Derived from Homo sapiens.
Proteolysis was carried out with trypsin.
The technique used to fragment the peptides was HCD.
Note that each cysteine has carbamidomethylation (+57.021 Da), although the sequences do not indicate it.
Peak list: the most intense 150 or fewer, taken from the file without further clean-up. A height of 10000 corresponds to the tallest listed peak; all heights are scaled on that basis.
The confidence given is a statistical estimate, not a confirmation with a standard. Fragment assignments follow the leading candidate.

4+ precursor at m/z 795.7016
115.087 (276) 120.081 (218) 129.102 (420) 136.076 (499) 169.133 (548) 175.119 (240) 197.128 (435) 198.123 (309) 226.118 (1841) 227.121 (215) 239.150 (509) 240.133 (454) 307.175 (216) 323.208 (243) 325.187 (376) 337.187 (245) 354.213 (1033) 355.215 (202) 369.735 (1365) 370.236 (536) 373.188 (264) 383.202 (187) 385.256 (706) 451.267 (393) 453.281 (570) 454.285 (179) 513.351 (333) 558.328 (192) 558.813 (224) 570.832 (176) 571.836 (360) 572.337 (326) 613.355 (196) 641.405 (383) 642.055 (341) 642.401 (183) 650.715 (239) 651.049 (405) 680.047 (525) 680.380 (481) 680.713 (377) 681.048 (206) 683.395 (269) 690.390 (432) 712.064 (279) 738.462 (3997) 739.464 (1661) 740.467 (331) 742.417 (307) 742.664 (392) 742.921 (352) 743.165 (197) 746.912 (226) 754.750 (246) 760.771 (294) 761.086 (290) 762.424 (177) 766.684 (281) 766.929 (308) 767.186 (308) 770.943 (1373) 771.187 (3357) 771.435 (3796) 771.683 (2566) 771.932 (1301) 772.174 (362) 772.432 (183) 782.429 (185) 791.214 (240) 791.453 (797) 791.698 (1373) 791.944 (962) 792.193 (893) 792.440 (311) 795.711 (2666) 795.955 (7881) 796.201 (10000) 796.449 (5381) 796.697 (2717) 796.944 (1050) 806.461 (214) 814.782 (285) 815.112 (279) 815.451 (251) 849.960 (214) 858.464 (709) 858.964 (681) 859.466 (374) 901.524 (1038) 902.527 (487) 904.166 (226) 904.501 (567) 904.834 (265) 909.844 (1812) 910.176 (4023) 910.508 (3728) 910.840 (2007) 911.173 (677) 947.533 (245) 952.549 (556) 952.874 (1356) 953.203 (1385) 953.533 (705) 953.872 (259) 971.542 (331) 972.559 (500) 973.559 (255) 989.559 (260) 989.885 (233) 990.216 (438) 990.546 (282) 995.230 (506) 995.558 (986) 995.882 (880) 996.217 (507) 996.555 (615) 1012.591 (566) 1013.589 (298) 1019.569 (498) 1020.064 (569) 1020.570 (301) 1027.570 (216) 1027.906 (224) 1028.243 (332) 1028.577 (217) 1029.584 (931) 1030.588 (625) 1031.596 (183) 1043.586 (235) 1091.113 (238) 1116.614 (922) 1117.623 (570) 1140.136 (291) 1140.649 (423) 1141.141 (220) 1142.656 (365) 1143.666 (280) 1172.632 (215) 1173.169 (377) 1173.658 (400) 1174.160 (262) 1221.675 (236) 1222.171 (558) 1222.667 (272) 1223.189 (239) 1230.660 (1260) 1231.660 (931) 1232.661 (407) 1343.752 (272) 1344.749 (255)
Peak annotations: 910.176 y24 3+ M+1, 738.462 y6, 910.508 y24 3+ M+2, 910.840 y24 3+ M+3, 226.118 int PQ, 909.844 y24 3+, 739.464 y6 M+1, 791.698 precursor-NH3 4+ M+1, 369.735 y6 2+, 1230.660 y11, 901.524 y7, 354.213 int PQK, 995.558 y26 3+ M+1, 791.944 precursor-NH3 4+ M+2, 1029.584 b9, 1231.660 y11 M+1, 1116.614 y10, 792.193 precursor-NH3 4+ M+3, 791.453 precursor-NH3 4+, 858.464 y15 2+, 385.256 y3, 858.964 y15 2+ M+1, 1030.588 b9 M+1, 453.281 b4, 1117.623 y10 M+1, 1020.064 y18 2+ M+1, 1222.171 b22 2+ M+1, 952.549 y25 3+, 169.133 a2, 370.236 y6 2+ M+1, 680.047 y18 3+, 995.230 y26 3+, 972.559 y8, 136.076 imm. Y, 1019.569 y18 2+, 902.527 y7 M+1, 680.380 y18 3+ M+1, 197.128 b2, 690.390 int PERPPL, 1232.661 y11 M+2, 651.049 b17 3+ M+1, 451.267 y7 2+, 641.405 y5, 1173.169 y21 2+, 680.713 y18 3+ M+2, 325.187 b3, 859.466 y15 2+ M+2, 1142.656 b10, 571.836 b10 2+, 513.351 y4, 1028.243 y27 3+ M+2, 740.467 y6 M+2, 572.337 b10 2+ M+1, 198.123 int PQ-CO, 1020.570 y18 2+ M+2, 1140.136 b21 2+, 814.782 b22 3+, 1143.666 b10 M+1, 815.112 b22 3+ M+1, 1222.667 b22 2+ M+2, 1343.752 y12, 373.188 int PQF, 973.559 y8 M+1, 1344.749 y12 M+1, 815.451 b22 3+ M+2, 323.208 int PPK, 175.119 y1, 650.715 b17 3+, 1221.675 b22 2+, 558.813 y10 2+, 1027.906 y27 3+ M+1, 120.081 imm. F, 1028.577 y27 3+ M+3, 1027.570 y27 3+, 307.175 b3-H2O, 227.121 int PQ M+1, 849.960 y15-NH3 2+, 681.048 y18 3+ M+3, 355.215 int PQK M+1, 383.202 int PER, 1031.596 b9 M+2, 454.285 b4 M+1
Proposed peptide: VPQKPERPPLPPKPQFLNSGAYPQKPLR [confident]
PTMs: none; Calculated monoisotopic mass: 3178.7768 Da; Error: +0.2 ppm; Bonds covered: 18 of 27